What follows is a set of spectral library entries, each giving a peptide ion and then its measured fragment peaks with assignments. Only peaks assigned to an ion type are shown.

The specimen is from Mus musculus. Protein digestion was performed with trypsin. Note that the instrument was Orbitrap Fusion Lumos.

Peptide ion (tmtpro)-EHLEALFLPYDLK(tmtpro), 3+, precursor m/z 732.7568
110.071 3 imm H
120.080 4 imm F
136.075 2 imm Y
233.128 6 PY-CO internal
243.133 1 LE internal
261.123 2 PY internal
305.214 4 tag ion
314.170 3 LEA internal
376.150 7 PYD internal
434.256 8 b1
451.319 20 y1
470.276 2 y5(2+)
543.320 2 a2
564.403 12 y2
571.315 36 b2
656.404 4 a3
679.430 12 y3
684.399 18 b3
785.446 6 a4
813.441 58 b4
842.492 7 y4
866.466 3 b5-H2O
884.478 100 b5
939.545 19 y5
969.567 6 a6
997.562 17 b6
1052.628 2 y6
Probability: 0.99

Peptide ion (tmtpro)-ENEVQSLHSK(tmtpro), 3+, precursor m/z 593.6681
110.071 42 imm H
198.087 10 QS-H2O internal
216.098 5 QS internal
225.098 6 HS internal
244.092 6 NE internal
305.214 22 tag ion
338.179 13 SLH internal
434.257 16 b1
451.320 44 y1
538.352 79 y2
548.300 24 b2
649.348 17 a3
657.400 14 y3-H2O
660.315 5 b3-NH3
675.411 58 y3
677.342 100 b3
788.494 6 y4
875.526 10 y5
904.468 22 b5
963.505 5 a6
973.488 24 b6-H2O
986.563 13 y6-NH3
991.500 24 b6
1086.574 6 b7-H2O
1104.584 8 b7
Probability: 0.99

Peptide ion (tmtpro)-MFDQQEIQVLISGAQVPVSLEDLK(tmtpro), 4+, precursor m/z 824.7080
120.080 5 imm F
169.133 8 VP-CO internal
173.128 4 IS-CO internal
183.112 3 IS-H2O internal
197.128 6 VP internal
200.102 3 AQ internal
200.139 4 QV-CO internal
201.123 5 IS internal
213.159 3 VL internal
216.097 3 SGA internal
228.134 5 QV internal
240.097 3 QE-H2O internal
242.149 6 IQ internal
244.092 3 DQ internal
257.124 7 QQ internal
258.108 7 QE internal
266.150 5 PVS-H2O internal
284.160 7 PVS internal
305.214 5 tag ion
341.217 6 IQV internal
344.156 7 SGAQ internal
353.181 3 QEI-H2O internal
371.192 3 QEI internal
436.254 15 b1
451.319 46 y1
526.286 2 PVSLE internal
564.403 19 y2
583.322 16 b2
641.313 7 PVSLED internal
679.430 21 y3
698.349 32 b3
790.463 3 y4-H2O
808.472 16 y4
826.407 35 b4
921.556 5 y5
937.442 3 b5-NH3
954.466 37 b5
1008.588 14 y6
1055.513 3 a6
1066.484 10 b6-NH3
1083.507 100 b6
1186.696 3 y8-H2O
1196.591 40 b7
1204.708 34 y8
1324.649 14 b8
1423.718 30 b9
1536.803 3 b10
Probability: 0.99